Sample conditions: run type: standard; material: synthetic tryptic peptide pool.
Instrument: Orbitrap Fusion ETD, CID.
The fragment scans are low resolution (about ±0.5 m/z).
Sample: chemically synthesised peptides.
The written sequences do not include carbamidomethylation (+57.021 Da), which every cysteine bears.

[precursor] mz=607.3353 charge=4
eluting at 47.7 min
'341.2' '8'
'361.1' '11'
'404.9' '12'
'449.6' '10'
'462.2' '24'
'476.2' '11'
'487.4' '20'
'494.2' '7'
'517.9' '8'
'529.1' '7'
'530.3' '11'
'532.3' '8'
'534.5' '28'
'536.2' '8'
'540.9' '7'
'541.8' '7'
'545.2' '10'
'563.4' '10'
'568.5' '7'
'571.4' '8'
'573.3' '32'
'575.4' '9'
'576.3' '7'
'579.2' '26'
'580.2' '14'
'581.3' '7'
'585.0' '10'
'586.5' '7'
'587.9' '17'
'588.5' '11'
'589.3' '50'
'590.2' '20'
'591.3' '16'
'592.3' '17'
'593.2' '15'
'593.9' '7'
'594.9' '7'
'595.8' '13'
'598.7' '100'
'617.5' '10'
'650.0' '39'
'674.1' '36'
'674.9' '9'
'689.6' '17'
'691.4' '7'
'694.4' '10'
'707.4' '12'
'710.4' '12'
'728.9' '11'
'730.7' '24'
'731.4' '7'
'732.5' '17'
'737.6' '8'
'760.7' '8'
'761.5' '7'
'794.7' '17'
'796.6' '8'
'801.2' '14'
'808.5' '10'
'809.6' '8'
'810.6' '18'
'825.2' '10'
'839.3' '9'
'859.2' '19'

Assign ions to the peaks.
361.1 -> y3+ +ADR, 462.2 -> y4+ +T, 710.4 -> y6+ +TF, 839.3 -> y7+ +E, 540.9 -> y9++ +LQ, 808.5 -> b7+, 404.9 -> b7++, 617.5 -> b11++, 674.1 -> b12++ +L, 730.7 -> b13++ +L, 794.7 -> b14++ +Q, 859.2 -> b15++ +E, 573.3 -> b15+++, 592.3 -> y5-NH3+

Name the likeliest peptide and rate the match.
HPLHLPIPQSLLLQETFTADR, probability 0.99

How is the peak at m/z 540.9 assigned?
The ion at m/z 540.9 is y9++, corresponding to the last 9 residues (LQETFTADR), charge 2+.

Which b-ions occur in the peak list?
b7, b11, b12, b13, b14 and b15.

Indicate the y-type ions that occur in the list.
y3, y4, y6, y7 and y9.